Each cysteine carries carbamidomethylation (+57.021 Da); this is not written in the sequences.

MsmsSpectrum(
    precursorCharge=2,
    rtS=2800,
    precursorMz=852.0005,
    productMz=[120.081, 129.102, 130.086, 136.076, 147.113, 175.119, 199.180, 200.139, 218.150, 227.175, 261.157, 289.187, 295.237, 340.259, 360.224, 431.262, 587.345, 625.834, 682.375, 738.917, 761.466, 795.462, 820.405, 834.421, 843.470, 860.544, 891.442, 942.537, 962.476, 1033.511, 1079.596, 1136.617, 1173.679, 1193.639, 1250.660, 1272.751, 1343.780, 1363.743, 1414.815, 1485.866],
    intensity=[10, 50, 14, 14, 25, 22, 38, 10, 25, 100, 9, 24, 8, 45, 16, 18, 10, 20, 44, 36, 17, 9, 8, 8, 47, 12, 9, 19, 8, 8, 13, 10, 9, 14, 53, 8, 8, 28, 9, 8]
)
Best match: ILILGGGHVGQQVAAAAK
How sure: 0.99
Modified residues: none
Molecular formula: C76H131N23O21
Monoisotopic mass: 1701.9890 Da
Neutral mass: 1701.986 Da
Order not fixed by the main ion series: G10-Q12
Fragment matches:
mz,ion
129.102,y1-18
130.086,y1-17
147.113,y1
199.180,a2
200.139,y2-18
218.150,y2
227.175,b2
289.187,y3
340.259,b3
360.224,y4
431.262,y5
587.345,b12^2
625.834,y14^2
682.375,y15^2
738.917,y16^2
761.466,b8
795.462,y17^2
843.470,y9
860.544,b9
942.537,y10
1079.596,y11
1136.617,y12
1173.679,b12
1193.639,y13
1250.660,y14
1272.751,b13
1343.780,b14
1363.743,y15
1414.815,b15
1485.866,b16

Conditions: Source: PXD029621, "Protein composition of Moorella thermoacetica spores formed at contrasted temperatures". This sample is of Moorella thermoacetica ATCC 39073 origin. The sample: strain: ATCC 39073; material: spores; treatment: sporulation at 55 °C; medium: meat liver agar; extract: total spore protein extract. The proteins underwent trypsin digestion. Fragmentation was carried out by HCD, with Exactive Plus as the instrument.